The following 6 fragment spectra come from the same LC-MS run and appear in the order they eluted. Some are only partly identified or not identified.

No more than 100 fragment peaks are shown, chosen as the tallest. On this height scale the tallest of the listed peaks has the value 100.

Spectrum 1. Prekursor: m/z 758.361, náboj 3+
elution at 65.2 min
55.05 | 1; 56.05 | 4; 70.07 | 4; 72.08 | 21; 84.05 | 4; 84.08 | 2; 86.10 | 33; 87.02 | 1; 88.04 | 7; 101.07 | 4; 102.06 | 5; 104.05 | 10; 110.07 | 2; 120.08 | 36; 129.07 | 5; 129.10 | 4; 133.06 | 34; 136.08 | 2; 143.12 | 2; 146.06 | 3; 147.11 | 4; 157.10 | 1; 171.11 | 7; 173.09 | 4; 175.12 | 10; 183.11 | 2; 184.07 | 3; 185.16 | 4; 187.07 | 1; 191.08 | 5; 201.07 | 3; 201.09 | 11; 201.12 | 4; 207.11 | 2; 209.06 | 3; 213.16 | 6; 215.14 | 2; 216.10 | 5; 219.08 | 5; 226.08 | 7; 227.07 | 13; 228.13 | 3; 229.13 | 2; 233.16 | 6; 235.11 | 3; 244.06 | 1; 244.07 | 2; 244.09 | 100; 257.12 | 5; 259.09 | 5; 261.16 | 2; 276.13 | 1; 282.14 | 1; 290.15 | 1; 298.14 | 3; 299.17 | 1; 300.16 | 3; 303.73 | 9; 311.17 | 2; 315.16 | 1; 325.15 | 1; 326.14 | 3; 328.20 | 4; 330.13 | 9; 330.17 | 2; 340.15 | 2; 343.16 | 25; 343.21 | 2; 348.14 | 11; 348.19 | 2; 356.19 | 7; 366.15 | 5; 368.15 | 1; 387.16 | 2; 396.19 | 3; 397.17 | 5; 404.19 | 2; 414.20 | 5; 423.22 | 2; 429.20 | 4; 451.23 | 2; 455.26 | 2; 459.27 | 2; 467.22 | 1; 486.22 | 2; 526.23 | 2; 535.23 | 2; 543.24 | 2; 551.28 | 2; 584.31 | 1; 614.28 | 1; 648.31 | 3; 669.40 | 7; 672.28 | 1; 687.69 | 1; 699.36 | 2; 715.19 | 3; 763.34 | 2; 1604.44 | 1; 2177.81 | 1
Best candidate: DQVAEEVGAGAVVFHDLMNDR with an M+1 precursor
Probability correct: 0.99
Chemical formula: C96H150N28O34S
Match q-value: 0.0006
From protein: Arginine--tRNA ligase (argS, A0A3F3H1S2)
Location: 409-429
Taxon: Fructobacillus tropaeoli
Stretches of unproven order: D1-Q2, V7-H15
Ion assignments: {"y1 +R": 175.12, "y2 +D": 290.15, "y3 +N": 404.19, "y4 +M": 535.23, "y5 +L": 648.31, "y6 +D": 763.34, "b2 +DQ": 244.09, "b3 +V": 343.16, "b4 +A": 414.20, "b5 +E": 543.24, "b6 +E": 672.28, "y3-NH3": 387.16, "b2-H2O": 226.08, "b2-NH3": 227.07, "b3-H2O": 325.15, "b3-NH3": 326.14, "b4-H2O": 396.19, "b4-NH3": 397.17, "a1": 88.04, "a2": 216.10, "a3": 315.16, "int(GA)": 129.07, "int(VG-CO)": 129.10, "int(VA-CO)": 143.12, "int(VG)": 157.10, "int(VA)": 171.11, "int(AE-CO)": 173.09, "int(AE)": 201.09, "int(QV)": 228.13, "int(GAGA)": 257.12, "int(EE)": 259.09, "int(VAE-H2O)": 282.14, "int(QVA)": 299.17, "int(VAE)": 300.16, "int(AEE)": 330.13, "int(VAEE)": 429.20, "immonium V": 72.08, "immonium E-H2O": 84.05, "immonium L/I": 86.10, "immonium Q": 101.07, "immonium E": 102.06, "immonium M": 104.05, "immonium H": 110.07, "immonium F": 120.08}

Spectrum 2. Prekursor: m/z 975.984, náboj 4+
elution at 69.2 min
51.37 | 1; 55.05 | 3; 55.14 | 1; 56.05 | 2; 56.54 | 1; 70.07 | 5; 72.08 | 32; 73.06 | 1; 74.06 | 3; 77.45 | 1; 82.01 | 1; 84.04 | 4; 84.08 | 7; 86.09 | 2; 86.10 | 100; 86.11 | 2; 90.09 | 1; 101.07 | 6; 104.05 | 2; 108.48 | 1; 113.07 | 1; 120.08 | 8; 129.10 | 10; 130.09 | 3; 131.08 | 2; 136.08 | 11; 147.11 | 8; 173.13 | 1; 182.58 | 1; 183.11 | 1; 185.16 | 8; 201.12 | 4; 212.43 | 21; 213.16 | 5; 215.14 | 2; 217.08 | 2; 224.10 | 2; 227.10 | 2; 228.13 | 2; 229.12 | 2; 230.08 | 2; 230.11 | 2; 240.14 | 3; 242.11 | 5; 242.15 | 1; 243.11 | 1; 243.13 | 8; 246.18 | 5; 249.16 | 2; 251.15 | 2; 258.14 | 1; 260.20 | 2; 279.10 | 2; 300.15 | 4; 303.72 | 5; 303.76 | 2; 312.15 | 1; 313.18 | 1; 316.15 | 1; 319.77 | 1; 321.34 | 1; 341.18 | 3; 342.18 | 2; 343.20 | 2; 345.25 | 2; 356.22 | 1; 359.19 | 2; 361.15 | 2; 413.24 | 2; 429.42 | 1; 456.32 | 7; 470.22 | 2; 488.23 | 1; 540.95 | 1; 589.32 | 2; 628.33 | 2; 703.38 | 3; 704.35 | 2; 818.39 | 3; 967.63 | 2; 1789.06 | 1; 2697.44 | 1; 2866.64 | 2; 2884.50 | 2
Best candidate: GTTVEKPFDYQTFYDYIADKGDSLLVINDEDVVK with an M+3 precursor
Probability correct: 0.60
Next best: something unlisted (0.40)
Ion assignments: {"y1 +K": 147.11, "y1^2": 74.06, "y2 +V": 246.18, "y3 +V": 345.25, "y3^2": 173.13, "y5 +ED": 589.32, "y6 +D": 704.35, "y7 +N": 818.39, "b4": 359.19, "b5 +E": 488.23, "y1-H2O": 129.10, "y1-NH3": 130.09, "b3-H2O": 242.11, "b4-H2O": 341.18, "b5-H2O": 470.22, "b6-NH3^2": 300.15, "a2": 131.08, "int(TV-H2O)": 183.11, "int(LV-CO)": 185.16, "int(TV)": 201.12, "int(LV)": 213.16, "int(IN)": 228.13, "int(VE)": 229.12, "int(ND)": 230.08, "int(QT)": 230.11, "int(EK-H2O)": 240.14, "int(EK)": 258.14, "int(DY)": 279.10, "int(DSL)": 316.15, "immonium P": 70.07, "immonium V": 72.08, "immonium E-H2O": 84.04, "immonium K-NH3": 84.08, "immonium L/I": 86.10, "immonium Q": 101.07, "immonium F": 120.08, "immonium Y": 136.08}

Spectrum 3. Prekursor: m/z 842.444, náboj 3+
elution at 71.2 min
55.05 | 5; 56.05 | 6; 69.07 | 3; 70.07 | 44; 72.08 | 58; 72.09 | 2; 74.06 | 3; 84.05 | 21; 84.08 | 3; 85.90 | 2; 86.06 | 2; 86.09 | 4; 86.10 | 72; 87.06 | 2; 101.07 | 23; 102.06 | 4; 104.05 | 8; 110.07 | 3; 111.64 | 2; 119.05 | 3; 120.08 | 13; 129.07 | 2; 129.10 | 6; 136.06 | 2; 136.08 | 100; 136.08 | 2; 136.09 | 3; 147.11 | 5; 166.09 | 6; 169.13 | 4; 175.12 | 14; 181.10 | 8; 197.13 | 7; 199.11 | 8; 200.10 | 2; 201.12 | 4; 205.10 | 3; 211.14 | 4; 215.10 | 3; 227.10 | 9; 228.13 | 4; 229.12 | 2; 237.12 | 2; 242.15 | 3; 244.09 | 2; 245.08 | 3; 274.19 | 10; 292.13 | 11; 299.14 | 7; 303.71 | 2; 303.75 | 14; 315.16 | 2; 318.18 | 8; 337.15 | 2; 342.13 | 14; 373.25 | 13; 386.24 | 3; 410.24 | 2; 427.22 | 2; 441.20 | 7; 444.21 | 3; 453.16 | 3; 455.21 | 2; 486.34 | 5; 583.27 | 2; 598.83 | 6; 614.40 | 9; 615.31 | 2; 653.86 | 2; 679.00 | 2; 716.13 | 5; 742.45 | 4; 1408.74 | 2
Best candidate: FGIINSLEYYQPEDLQQIVVR with an M+1 precursor
Probability correct: 0.90
Chemical formula: C116H178N28O35
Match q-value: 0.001
From protein: Holliday junction branch migration complex subunit RuvB (ruvB, A0ABM9MPX6)
Location: 197-217
Taxon: Fructobacillus tropaeoli
Stretches of unproven order: F1-G2, I4-Q11, P12-L15
Ion assignments: {"y1 +R": 175.12, "y2 +V": 274.19, "y3 +V": 373.25, "y4 +I": 486.34, "y5 +Q": 614.40, "y6 +Q": 742.45, "y10^2": 598.83, "b2 +FG": 205.10, "b3 +I": 318.18, "y11-H2O^2": 653.86, "b6-NH3": 615.31, "int(PE-CO)": 199.11, "int(SL)": 201.12, "int(PE)": 227.10, "int(IN)": 228.13, "int(DL)": 229.12, "int(LQ)": 242.15, "int(ED)": 245.08, "int(YQ)": 292.13, "int(INS)": 315.16, "int(PED)": 342.13, "int(NSLE)": 444.21, "int(PEDLQ)": 583.27, "immonium P": 70.07, "immonium V": 72.08, "immonium E-H2O": 84.05, "immonium L/I": 86.10, "immonium N": 87.06, "immonium Q": 101.07, "immonium E": 102.06, "immonium F": 120.08, "immonium Y": 136.08}

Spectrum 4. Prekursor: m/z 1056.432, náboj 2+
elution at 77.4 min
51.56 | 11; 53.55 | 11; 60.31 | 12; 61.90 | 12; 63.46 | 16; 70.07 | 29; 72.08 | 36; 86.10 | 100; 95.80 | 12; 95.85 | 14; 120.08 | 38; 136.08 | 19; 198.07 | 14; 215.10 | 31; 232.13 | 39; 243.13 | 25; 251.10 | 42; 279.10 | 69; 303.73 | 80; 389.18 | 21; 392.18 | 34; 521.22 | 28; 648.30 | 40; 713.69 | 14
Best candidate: DYIEMFGDDYNTPDGFNV
Probability correct: 0.90
Chemical formula: C94H126N20O34S
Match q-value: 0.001
From protein: UDP-glucose 4-epimerase (FTRO_0070890, A0A3F3H110)
Location: 203-220
Taxon: Fructobacillus tropaeoli
Stretches of unproven order: D1-Y2, M5-T12, P13-F16, N17-V18
Ion assignments: {"y2 +NV": 232.13, "y6": 648.30, "b2 +DY": 279.10, "b3 +I": 392.18, "b4 +E": 521.22, "y2-NH3": 215.10, "a2": 251.10, "int(IE)": 243.13, "immonium P": 70.07, "immonium V": 72.08, "immonium L/I": 86.10, "immonium F": 120.08, "immonium Y": 136.08}

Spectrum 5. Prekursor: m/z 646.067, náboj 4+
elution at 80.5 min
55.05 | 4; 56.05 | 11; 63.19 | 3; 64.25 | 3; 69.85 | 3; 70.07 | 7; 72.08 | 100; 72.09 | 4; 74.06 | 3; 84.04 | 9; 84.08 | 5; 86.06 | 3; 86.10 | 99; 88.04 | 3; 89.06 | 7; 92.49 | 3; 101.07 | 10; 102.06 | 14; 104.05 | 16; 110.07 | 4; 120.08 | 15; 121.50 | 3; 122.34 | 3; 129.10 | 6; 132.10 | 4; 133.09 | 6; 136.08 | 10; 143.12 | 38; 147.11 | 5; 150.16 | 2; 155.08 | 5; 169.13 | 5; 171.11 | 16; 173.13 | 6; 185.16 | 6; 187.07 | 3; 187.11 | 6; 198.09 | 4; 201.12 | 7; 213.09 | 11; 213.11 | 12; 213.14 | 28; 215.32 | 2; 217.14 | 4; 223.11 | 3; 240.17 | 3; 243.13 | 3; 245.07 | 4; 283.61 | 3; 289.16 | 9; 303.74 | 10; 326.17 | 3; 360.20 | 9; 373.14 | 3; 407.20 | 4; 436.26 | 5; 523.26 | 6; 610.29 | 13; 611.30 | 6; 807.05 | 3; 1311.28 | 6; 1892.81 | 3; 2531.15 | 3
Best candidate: GPIQNTLTEMEEDIQSAISYAGGR with an M+1 precursor
Probability correct: 0.85
Next best: something unlisted (0.15)
Chemical formula: C108H174N30O41S
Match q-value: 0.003
From protein: GMP reductase (guaC, A0A3F3H096)
Location: 279-302
Taxon: Fructobacillus tropaeoli
Stretches of unproven order: G1-P2, I3-T6, L7-I18, G22-R24
Ion assignments: {"y3 +GGR": 289.16, "y4 +A": 360.20, "y5 +Y": 523.26, "y6 +S": 610.29, "b2 +GP": 155.08, "b6": 611.30, "a3": 240.17, "immonium P": 70.07, "immonium T": 74.06, "immonium E-H2O": 84.04, "immonium L/I": 86.10, "immonium D": 88.04, "immonium Q": 101.07, "immonium E": 102.06, "immonium M": 104.05, "immonium Y": 136.08}

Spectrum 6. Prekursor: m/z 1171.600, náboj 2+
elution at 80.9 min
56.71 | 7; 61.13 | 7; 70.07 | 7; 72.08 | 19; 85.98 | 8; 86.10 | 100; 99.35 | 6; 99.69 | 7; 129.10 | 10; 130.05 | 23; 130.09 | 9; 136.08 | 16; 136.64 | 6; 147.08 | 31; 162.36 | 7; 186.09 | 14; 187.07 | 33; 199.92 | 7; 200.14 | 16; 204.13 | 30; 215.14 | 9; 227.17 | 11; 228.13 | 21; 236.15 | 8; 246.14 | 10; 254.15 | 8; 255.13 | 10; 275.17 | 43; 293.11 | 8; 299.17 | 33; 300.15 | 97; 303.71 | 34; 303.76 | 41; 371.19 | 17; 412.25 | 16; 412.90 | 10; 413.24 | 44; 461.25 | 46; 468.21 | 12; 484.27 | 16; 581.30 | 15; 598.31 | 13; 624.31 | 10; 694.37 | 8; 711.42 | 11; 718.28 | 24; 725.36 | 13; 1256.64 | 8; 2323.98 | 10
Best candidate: DALLANILTDDYANITYWAGK with an M+1 precursor
Probability correct: 0.85
Next best: something unlisted (0.15)
Chemical formula: C107H161N25O34
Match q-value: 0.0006
From protein: Contains 4VR domain (FTRO_0013440, A0A3F3H134)
Location: 26-46
Taxon: Fructobacillus tropaeoli
Stretches of unproven order: D1-A2, I7-I15, G20-K21
Ion assignments: {"y2 +GK": 204.13, "y3 +A": 275.17, "y4 +W": 461.25, "y5 +Y": 624.31, "y6 +T": 725.36, "b2 +DA": 187.07, "b3 +L": 300.15, "b4 +L": 413.24, "b5 +A": 484.27, "b6 +N": 598.31, "y1-H2O": 129.10, "y1-NH3": 130.09, "b6-NH3": 581.30, "b7-NH3": 694.37, "int(AN)": 186.09, "int(NI-CO)": 200.14, "int(LT)": 215.14, "int(NI)": 228.13, "int(LAN)": 299.17, "immonium L/I": 86.10, "immonium Y": 136.08}

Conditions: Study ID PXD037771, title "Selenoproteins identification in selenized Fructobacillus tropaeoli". Biological source: Fructobacillus tropaeoli. Experimental condition: strain: CRL 2034; material: cell-free extract; medium: MRSf; time: 24 h growth; extract: size-exclusion chromatography selenium peak fraction, trypsin digest. Proteolysis was carried out with trypsin. The peptide ions were fragmented by HCD; the mass spectrometer was Q Exactive HF.